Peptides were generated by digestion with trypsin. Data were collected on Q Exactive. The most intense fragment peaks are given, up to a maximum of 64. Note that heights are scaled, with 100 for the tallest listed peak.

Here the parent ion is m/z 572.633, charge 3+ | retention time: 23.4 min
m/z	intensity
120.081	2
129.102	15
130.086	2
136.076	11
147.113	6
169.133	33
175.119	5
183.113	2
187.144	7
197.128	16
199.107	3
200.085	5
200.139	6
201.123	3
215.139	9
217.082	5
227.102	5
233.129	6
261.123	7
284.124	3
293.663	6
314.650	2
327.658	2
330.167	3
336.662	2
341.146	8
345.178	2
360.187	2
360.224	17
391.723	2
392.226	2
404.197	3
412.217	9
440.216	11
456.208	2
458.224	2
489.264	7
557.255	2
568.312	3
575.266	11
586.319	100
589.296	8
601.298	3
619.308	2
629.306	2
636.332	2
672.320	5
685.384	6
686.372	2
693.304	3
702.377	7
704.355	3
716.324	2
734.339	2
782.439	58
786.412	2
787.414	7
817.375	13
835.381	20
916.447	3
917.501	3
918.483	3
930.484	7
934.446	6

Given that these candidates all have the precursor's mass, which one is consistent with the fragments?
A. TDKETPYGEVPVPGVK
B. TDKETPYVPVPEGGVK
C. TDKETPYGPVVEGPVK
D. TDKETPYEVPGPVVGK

B, that is, TDKETPYVPVPEGGVK. A count of matched b and y ions gives 8 for A, 15 for B, 8 for C and 8 for D.

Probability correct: 99%
Fragment ions: y1-H2O (129.102), y1-NH3 (130.086), imm Y (136.076), y1 (147.113), int. VP-CO (169.133), int. VP (197.128), int. TP (199.107), b2 (217.082), int. PE (227.102), int. PY-CO (233.129), int. PY (261.123), int. PEG (284.124), y6++ (293.663), b6-H2O++ (327.658), b6++ (336.662), int. PEGG (341.146), b3 (345.178), y4 (360.224), y8++ (391.723), int. PEGGV (440.216), b4-H2O (456.208), y5 (489.264), b5-H2O (557.255), y6-H2O (568.312), b5 (575.266), y6 (586.319), b6 (672.320), y7 (685.384), y8 (782.439), b7-H2O (817.375), b7 (835.381), b8-H2O (916.447), b8 (934.446)